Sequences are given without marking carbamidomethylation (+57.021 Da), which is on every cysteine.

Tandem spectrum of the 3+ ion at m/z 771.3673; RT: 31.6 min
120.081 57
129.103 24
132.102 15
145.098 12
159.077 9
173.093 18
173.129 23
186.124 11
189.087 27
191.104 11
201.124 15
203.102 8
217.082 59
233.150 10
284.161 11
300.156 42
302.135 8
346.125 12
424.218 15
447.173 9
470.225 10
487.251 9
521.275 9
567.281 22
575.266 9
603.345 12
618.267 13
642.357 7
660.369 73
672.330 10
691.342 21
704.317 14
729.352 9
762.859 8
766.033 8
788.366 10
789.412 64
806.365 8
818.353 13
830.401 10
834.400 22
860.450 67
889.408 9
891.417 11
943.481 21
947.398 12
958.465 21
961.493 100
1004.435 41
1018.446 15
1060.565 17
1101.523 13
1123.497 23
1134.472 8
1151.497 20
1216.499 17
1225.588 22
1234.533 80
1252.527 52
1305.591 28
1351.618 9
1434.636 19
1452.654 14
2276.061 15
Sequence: SEETKENEGFTVTAEGKGQGTL
Confidence: 0.99
Close rivals: -
Chemical formula: C96H154N26O40
Theoretical neutral mass: 2311.0816 Da
Matched intensity: 66%
Bonds covered: 16 of 21
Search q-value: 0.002
Taxon: Homo sapiens
What each peak is:
  120.081 imm. F
  132.102 y1
  145.098 internal-TA-CO
  159.077 internal-GT
  173.093 internal-TA
  173.129 internal-TV-CO
  186.124 internal-GK
  189.087 a2
  201.124 internal-TV
  217.082 b2
  233.150 y2
  302.135 internal-TAE
  346.125 b3
  447.173 b4
  575.266 b5
  603.345 y6
  642.357 y7-H2O
  660.369 y7
  704.317 b6
  789.412 y8
  818.353 b7
  860.450 y9
  943.481 y10-H2O
  947.398 b8
  961.493 y10
  1060.565 y11
  1123.497 a10
  1134.472 b10-NH3
  1151.497 b10
  1234.533 b11-H2O
  1252.527 b11
  1351.618 b12
  1434.636 b13-H2O
  1452.654 b13

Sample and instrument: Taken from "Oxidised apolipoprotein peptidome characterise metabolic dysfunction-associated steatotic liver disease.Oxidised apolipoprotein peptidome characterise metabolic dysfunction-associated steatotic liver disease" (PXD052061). Sample species: Homo sapiens. Serum from patients with biopsy-confirmed metabolic dysfunction-associated steatotic liver disease (MASLD) and matched healthy controls was profiled by untargeted low molecular weight proteomics and peptidomics. The goal was to find circulating peptides, especially oxidised apolipoprotein fragments, that distinguish MASLD from controls and relate to disease stage and metabolic features. Experimental condition: material: serum. Keep in mind that nobody digested this sample with a protease before measuring it. Data acquired on Q Exactive.